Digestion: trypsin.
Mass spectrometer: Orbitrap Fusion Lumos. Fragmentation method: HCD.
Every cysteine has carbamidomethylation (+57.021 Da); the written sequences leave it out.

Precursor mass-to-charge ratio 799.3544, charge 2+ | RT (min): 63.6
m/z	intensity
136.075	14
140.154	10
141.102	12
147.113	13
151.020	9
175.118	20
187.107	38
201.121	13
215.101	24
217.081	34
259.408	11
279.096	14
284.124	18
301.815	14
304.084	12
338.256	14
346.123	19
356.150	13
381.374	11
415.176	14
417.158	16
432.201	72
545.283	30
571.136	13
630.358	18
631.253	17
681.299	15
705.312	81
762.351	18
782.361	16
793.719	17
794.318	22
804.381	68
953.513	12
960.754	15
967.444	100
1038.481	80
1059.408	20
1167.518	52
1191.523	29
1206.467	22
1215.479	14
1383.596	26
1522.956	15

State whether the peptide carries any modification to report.
No, nothing to report.

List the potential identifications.
1. DVSEEAYVCLPCR, probability 0.99

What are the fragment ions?
immonium Y (136.08), y1+ (175.12), a2+ (187.11), b2+ (215.10), SE internal (217.08), b3-H2O+ (284.12), SEE internal (346.12), y3-NH3+ (415.18), SEEA internal (417.16), y3+ (432.20), y4+ (545.28), b6+ (631.25), y5+ (705.31), b7+ (794.32), y6+ (804.38), y7+ (967.44), y8+ (1038.48), y9+ (1167.52), y11+ (1383.60)

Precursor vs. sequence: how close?
Expected m/z 799.3529; deviation +1.9 ppm.

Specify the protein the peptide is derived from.
Metabotropic glycine receptor (GPR158, Q5T848), residues 384 to 396.

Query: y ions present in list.
y1, y3, y4, y5, y6, y7, y8, y9 and y11.